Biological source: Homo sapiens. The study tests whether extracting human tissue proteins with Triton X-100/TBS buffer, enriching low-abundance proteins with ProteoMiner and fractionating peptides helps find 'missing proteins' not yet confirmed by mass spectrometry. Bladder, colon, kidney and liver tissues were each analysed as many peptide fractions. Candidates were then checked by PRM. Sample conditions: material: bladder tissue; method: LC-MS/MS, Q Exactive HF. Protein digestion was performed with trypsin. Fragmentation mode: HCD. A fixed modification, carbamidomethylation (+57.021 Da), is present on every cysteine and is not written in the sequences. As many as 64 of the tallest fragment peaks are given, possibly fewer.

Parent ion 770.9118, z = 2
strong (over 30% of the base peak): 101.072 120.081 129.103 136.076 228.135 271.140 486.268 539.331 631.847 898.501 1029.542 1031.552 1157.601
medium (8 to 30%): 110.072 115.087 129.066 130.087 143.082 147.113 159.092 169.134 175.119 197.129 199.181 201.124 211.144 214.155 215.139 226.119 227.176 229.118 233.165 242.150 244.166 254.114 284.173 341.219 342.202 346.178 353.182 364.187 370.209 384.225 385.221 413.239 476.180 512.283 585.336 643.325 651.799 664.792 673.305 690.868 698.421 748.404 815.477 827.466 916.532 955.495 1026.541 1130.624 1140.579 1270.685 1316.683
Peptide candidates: {"(carb)-VQLQMAELVTTHK": "99%"}
Modifications: carbamylation on the N-terminus; Formula: C66H113N19O21S; Calculated monoisotopic mass: 1539.8079 Da; From protein: Rab GTPase-binding effector protein 2 (RABEP2, Q9H5N1); Residues: 359-371; Taxon: Homo sapiens; Observed mass: 1539.809 Da
Ions assigned: 147.113 (y1) | 284.173 (y2) | 385.221 (y3) | 486.268 (y4) | 585.336 (y5) | 698.421 (y6) | 827.466 (y7) | 898.501 (y8) | 1029.542 (y9) | 1157.601 (y10) | 1270.685 (y11) | 143.082 (b1) | 271.140 (b2) | 384.225 (b3) | 512.283 (b4) | 643.325 (b5) | 129.103 (y1-H2O) | 130.087 (y1-NH3) | 1140.579 (y10-NH3) | 690.868 (y12-H2O++) | 254.114 (b2-NH3) | 115.087 (a1) | 201.124 (internal VT) | 214.155 (internal QL-CO) | 242.150 (internal QL) | 342.202 (internal ELV) | 370.209 (internal QLQ) | 413.239 (internal AELV) | 101.072 (imm Q) | 110.072 (imm H)